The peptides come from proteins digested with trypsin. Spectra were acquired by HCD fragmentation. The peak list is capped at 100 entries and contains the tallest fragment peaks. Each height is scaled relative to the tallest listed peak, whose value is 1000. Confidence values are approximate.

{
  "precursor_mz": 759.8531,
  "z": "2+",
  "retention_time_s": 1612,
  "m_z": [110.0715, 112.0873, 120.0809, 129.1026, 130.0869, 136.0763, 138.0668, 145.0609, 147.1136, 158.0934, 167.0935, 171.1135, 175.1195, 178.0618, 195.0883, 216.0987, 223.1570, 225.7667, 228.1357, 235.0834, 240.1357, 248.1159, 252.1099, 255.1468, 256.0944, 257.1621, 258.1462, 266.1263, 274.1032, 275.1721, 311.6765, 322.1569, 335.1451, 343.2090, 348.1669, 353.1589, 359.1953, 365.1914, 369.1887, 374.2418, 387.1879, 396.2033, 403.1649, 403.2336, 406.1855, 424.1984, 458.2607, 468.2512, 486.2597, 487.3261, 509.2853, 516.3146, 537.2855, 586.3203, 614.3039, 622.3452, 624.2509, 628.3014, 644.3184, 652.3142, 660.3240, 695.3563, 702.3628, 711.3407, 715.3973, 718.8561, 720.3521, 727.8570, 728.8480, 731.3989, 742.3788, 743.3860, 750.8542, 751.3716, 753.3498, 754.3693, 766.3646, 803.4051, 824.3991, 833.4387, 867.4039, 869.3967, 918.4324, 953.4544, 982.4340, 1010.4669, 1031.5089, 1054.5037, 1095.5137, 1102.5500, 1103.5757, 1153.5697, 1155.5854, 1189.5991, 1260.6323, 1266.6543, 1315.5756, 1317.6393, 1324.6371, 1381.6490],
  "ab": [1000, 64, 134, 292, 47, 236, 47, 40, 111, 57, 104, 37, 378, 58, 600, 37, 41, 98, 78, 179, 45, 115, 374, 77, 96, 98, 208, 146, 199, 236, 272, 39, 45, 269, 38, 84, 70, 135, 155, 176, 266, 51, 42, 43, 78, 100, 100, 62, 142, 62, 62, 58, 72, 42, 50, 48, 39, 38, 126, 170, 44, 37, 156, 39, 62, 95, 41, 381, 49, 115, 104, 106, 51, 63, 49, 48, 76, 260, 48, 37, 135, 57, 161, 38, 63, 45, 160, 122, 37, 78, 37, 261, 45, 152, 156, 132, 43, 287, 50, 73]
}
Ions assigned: 175.12: y1 +R | 322.16: y2 +M(ox) | 766.36: y6 | 867.40: y7 +T | 982.43: y8 +D | 1095.51: y9 +L | 1324.64: y12 +ASA | 1381.65: y13 +G | 195.09: b2 +HG | 266.13: b3 +A | 353.16: b4 +S | 424.20: b5 +A | 537.29: b6 +L | 652.31: b7 +D | 753.35: b8 +T | 158.09: y1-NH3 | 702.36: y6-CH4SO | 803.41: y7-CH4SO | 918.43: y8-CH4SO | 1189.60: y11-CH4SO | 1260.63: y12-CH4SO | 248.12: b3-H2O | 335.15: b4-H2O | 406.19: b5-H2O | 167.09: a2 | 396.20: a5 | 509.29: a6 | 727.86: prec-CH4SO²⁺ | 750.85: prec-H2O²⁺ | 216.10: GAS internal | 387.19: SALD internal | 110.07: Imm-H | 112.09: Imm-R-NH3 | 120.08: Imm-F
Leading candidate: HGASALDTPAFEM(ox)R
Conf.: 99%
Chemical formula: C64H99N19O22S
Monoisotopic mass: 1517.6933 Da
Precursor error: -1.1 ppm
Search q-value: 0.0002
Neutral mass: 1517.692 Da
Residues whose order the peaks leave open: P9-E12